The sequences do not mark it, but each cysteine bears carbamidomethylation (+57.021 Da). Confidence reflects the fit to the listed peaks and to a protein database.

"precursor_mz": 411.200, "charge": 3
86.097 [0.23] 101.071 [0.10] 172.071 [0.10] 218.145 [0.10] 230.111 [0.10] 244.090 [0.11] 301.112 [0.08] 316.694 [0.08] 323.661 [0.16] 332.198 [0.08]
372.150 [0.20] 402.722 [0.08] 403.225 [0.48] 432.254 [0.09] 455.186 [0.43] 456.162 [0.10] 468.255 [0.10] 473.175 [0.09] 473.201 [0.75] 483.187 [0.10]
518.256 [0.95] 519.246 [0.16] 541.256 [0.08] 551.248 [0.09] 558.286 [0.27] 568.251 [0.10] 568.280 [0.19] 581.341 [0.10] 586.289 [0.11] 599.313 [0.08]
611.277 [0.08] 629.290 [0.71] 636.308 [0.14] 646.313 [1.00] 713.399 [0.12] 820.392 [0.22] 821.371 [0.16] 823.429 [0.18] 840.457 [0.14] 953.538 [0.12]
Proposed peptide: NEQTLQDANAK - 99%
Chemical formula: C49H82N16O21
Residues whose order the peaks leave open: N1-E2, N9-K11
Ion assignments:
86.097 [0.23] [L/I immonium] 101.071 [0.10] [Q immonium] 172.071 [0.10] [unknown] 218.145 [0.10] [unknown] 230.111 [0.10] [int. QT] 244.090 [0.11] [b2] 301.112 [0.08] [int. DAN] 316.694 [0.08] [unknown] 323.661 [0.16] [y6++] 332.198 [0.08] [y3]
372.150 [0.20] [b3] 402.722 [0.08] [unknown] 403.225 [0.48] [y4] 432.254 [0.09] [unknown] 455.186 [0.43] [b4-H2O] 456.162 [0.10] [unknown] 468.255 [0.10] [unknown] 473.175 [0.09] [unknown] 473.201 [0.75] [b4] 483.187 [0.10] [unknown]
518.256 [0.95] [y5] 519.246 [0.16] [unknown] 541.256 [0.08] [unknown] 551.248 [0.09] [unknown] 558.286 [0.27] [a5] 568.251 [0.10] [unknown] 568.280 [0.19] [b5-H2O] 581.341 [0.10] [unknown] 586.289 [0.11] [b5] 599.313 [0.08] [unknown]
611.277 [0.08] [unknown] 629.290 [0.71] [y6-NH3] 636.308 [0.14] [unknown] 646.313 [1.00] [y6] 713.399 [0.12] [unknown] 820.392 [0.22] [unknown] 821.371 [0.16] [unknown] 823.429 [0.18] [unknown] 840.457 [0.14] [unknown] 953.538 [0.12] [unknown]

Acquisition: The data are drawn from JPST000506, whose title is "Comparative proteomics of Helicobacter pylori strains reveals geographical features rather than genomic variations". Sample conditions: organism: Helicobacter pylori. Proteins were subjected to digestion with trypsin.